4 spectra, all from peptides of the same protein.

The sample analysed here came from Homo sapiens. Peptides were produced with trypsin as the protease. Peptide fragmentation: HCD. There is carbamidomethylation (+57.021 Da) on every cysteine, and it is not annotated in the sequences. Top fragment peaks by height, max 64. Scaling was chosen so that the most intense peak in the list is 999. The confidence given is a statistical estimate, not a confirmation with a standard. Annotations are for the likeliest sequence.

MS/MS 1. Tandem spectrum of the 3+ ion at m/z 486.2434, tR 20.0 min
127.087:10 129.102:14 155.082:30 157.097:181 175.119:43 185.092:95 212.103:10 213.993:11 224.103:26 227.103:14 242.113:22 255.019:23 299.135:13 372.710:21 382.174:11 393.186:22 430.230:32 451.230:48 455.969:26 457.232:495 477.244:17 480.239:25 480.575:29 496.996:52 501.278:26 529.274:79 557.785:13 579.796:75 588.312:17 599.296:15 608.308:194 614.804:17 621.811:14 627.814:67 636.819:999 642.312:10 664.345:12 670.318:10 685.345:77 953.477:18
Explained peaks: 175.12 -> y1 +R, 501.28 -> y5, 588.31 -> y6 +S, 372.71 -> y7^2 +R, 529.27 -> y10^2 +SPE, 579.80 -> y11^2 +T, 608.31 -> y12^2 +G, 636.82 -> y13^2 +G, 685.35 -> y14^2 +P, 457.23 -> y14^3, 185.09 -> b2 +SP, 242.11 -> b3 +G, 299.14 -> b4 +G, 953.48 -> y9-NH3, 477.24 -> y9-NH3^2, 627.81 -> y13-H2O^2, 224.10 -> b3-H2O, 382.17 -> b5-H2O, 157.10 -> a2, 480.24 -> precursor-H2O^3, 127.09 -> int. PG-CO, 155.08 -> int. PG, 212.10 -> int. PGG, 227.10 -> int. PE, 480.58 -> precursor-H2O^3+i
Rank 1: SPGGTSPERSPGTAR (prob. 99%)

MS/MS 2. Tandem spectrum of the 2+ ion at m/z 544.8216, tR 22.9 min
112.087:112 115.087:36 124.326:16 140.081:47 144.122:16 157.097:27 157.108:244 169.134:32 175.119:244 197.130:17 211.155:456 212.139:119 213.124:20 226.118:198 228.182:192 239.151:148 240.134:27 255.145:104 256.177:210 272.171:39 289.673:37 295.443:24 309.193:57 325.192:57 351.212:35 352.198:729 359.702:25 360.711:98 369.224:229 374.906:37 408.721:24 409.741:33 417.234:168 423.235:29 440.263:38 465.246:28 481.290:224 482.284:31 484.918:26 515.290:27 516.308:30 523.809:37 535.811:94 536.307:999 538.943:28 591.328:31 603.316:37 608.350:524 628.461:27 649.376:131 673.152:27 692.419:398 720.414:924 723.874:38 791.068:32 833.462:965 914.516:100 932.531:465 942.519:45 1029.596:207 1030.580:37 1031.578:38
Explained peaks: 175.12 -> y1 +R, 272.17 -> y2 +P, 369.22 -> y3 +P, 440.26 -> y4 +A, 608.35 -> y6 +PA, 833.46 -> y8 +PQ, 417.23 -> y8^2, 932.53 -> y9 +V, 256.18 -> b2 +RV, 481.29 -> b4 +PQ, 289.67 -> b5^2 +P, 649.38 -> b6 +A, 325.19 -> b6^2, 720.41 -> b7 +A, 360.71 -> b7^2, 914.52 -> b9 +PP, 157.11 -> y1-H2O, 255.15 -> y2-NH3, 351.21 -> y3-H2O, 352.20 -> y3-NH3, 423.24 -> y4-NH3, 591.33 -> y6-NH3, 408.72 -> y8-NH3^2, 239.15 -> b2-NH3, 228.18 -> a2, 692.42 -> a7, 535.81 -> precursor-H2O^2, 536.31 -> precursor-NH3^2, 226.12 -> int. PQ, 240.13 -> int. PAA, 465.25 -> int. PQPAA, 112.09 -> immonium R-NH3
Rank 1: RVPQPAAPPR (prob. 99%)

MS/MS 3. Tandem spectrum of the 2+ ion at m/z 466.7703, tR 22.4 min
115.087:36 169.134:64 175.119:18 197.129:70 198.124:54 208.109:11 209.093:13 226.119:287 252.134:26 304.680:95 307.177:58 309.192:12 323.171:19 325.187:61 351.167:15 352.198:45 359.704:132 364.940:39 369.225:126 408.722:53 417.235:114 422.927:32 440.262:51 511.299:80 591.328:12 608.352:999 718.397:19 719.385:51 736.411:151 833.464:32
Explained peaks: 175.12 -> y1 +R, 369.23 -> y3 +PP, 440.26 -> y4 +A, 511.30 -> y5 +A, 608.35 -> y6 +P, 304.68 -> y6^2, 736.41 -> y7 +Q, 833.46 -> y8 +P, 417.24 -> y8^2, 197.13 -> b2 +VP, 325.19 -> b3 +Q, 352.20 -> y3-NH3, 591.33 -> y6-NH3, 719.39 -> y7-NH3, 408.72 -> y8-NH3^2, 307.18 -> b3-H2O, 169.13 -> a2, 198.12 -> int. PQ-CO, 226.12 -> int. PQ, 323.17 -> int. PQP
Rank 1: VPQPAAPPR (prob. 99%)

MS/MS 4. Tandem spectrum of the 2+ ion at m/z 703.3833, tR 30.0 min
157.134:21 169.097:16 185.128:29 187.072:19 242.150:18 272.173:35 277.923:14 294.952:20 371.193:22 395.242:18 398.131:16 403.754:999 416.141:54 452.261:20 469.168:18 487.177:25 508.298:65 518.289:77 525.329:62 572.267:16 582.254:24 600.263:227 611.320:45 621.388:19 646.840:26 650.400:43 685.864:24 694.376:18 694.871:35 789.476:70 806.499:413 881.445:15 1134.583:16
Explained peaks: 272.17 -> y2 +PR, 525.33 -> y4 +PR, 806.50 -> y7 +PAL, 403.75 -> y7^2, 518.29 -> y10^2 +GGD, 611.32 -> y12^2 +GE, 646.84 -> y13^2 +A, 185.13 -> b2 +LA, 242.15 -> b3 +G, 371.19 -> b4 +E, 600.26 -> b7 +GGD, 881.45 -> b10 +PAL, 1134.58 -> b12 +PR, 508.30 -> y4-NH3, 621.39 -> y5-NH3, 789.48 -> y7-NH3, 395.24 -> y7-NH3^2, 452.26 -> y8-H2O^2, 582.25 -> b7-H2O, 157.13 -> a2, 572.27 -> a7, 694.38 -> precursor-H2O^2, 694.87 -> precursor-NH3^2, 169.10 -> int. PA, 187.07 -> int. GE
Rank 1: LAGEGGDPALPRPR (prob. 99%)

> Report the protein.
Myocyte-specific enhancer factor 2B (MEF2B, Q02080).

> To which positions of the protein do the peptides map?
LAGEGGDPALPRPR (116-129), RVPQPAAPPR (265-274), VPQPAAPPR (266-274), SPGGTSPERSPGTAR (334-348).

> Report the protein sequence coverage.
The sequence coverage is 39 of 365 residues, equal to 11%.